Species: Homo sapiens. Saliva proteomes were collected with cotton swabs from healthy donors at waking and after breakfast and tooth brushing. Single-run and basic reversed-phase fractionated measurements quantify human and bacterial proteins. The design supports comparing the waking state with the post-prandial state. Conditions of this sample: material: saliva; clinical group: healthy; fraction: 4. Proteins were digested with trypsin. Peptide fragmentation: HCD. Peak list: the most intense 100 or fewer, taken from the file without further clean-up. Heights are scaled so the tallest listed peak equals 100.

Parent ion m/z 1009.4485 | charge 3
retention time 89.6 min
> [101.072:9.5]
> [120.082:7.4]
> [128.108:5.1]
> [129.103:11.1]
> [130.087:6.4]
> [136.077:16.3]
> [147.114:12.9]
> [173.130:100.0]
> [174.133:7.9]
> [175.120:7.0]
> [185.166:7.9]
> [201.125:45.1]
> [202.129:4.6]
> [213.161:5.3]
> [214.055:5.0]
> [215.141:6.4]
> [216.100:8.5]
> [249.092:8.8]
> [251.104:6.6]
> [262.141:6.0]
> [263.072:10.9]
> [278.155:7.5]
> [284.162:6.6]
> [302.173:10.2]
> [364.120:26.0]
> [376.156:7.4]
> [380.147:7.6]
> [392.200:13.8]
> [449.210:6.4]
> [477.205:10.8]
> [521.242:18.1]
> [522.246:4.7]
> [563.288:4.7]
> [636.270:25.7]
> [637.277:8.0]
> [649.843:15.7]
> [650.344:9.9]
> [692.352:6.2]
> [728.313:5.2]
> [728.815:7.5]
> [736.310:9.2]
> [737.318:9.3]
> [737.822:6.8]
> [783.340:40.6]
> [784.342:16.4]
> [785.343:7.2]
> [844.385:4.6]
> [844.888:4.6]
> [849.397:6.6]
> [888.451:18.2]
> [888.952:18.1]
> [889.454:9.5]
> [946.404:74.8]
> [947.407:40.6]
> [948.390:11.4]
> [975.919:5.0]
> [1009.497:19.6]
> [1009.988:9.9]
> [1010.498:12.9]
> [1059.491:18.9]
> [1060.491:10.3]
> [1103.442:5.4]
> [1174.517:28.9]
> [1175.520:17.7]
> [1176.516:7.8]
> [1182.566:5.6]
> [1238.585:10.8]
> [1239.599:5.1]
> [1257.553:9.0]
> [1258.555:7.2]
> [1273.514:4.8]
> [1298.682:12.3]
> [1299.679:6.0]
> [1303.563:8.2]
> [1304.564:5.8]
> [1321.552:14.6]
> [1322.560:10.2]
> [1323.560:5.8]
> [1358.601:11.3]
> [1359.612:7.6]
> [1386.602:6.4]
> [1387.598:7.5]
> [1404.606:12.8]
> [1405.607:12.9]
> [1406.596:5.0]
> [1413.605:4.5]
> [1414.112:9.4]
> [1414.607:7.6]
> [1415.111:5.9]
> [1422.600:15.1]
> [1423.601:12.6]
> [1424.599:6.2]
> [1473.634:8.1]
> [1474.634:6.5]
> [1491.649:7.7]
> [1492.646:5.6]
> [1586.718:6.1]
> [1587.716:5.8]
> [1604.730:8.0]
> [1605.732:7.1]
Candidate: TVTNFNSAHDTDTSLTM(+15.99)DIYFDENMK
Reliability: confident, 99%
Other contenders: none found
Calculated mass: 3025.2957 Da
Share of listed intensity explained: 77%
Cleavages seen: 17 of 25
From protein: Protein-glutamine gamma-glutamyltransferase K (TGM1, P22735)
Position in protein: 397-422
Organism: Homo sapiens
Precursor neutral mass: 3025.324 Da
Stretches of unproven order: T1-V2, N4-F5, N6-D12
Ion assignments: imm(F) 120.082 | y1-H2O+ 129.103 | y1-NH3+ 130.087 | imm(Y) 136.077 | y1+ 147.114 | a2+ 173.130 | a2+ isotope 174.133 | b2+ 201.125 | b2+ isotope 202.129 | int(LT) 215.141 | int(TN) 216.100 | int(TM(+15.99)) 249.092 | int(M(+15.99)D) 263.072 | y2+ 278.155 | b3-H2O+ 284.162 | b3+ 302.173 | int(TM(+15.99)D) 364.120 | int(M(+15.99)DI) 376.156 | y3+ 392.200 | int(SLTM(+15.99)) 449.210 | int(LTM(+15.99)D) 477.205 | y4+ 521.242 | y4+ isotope 522.246 | b5+ 563.288 | y5+ 636.270 | y5+ isotope 637.277 | b14-H2O++ 737.318 | b14-H2O++ isotope 737.822 | y6+ 783.340 | y6+ isotope 784.342 | y6+ 2nd isotope 785.343 | b16-H2O++ 844.385 | b16-H2O++ isotope 844.888 | y7+ 946.404 | y7+ isotope 947.407 | b18-NH3++ 975.919 | y8+ 1059.491 | y8+ isotope 1060.491 | y9+ 1174.517 | y9+ isotope 1175.520 | y9+ 2nd isotope 1176.516 | y10-CH4SO+ 1257.553 | y10-CH4SO+ isotope 1258.555 | b12+ 1303.563 | b12+ isotope 1304.564 | y10+ 1321.552 | y10+ isotope 1322.560 | y10+ 2nd isotope 1323.560 | y11-CH4SO+ 1358.601 | y11-CH4SO+ isotope 1359.612 | b13-H2O+ 1386.602 | b13-H2O+ isotope 1387.598 | b13+ 1404.606 | b13+ isotope 1405.607 | y24++ 1413.605 | y24++ isotope 1414.112 | y24++ 2nd isotope 1414.607 | y24++ 3rd isotope 1415.111 | y11+ 1422.600 | y11+ isotope 1423.601 | y11+ 2nd isotope 1424.599 | b14-H2O+ 1473.634 | b14-H2O+ isotope 1474.634 | b14+ 1491.649 | b14+ isotope 1492.646 | b15-H2O+ 1586.718 | b15-H2O+ isotope 1587.716 | b15+ 1604.730 | b15+ isotope 1605.732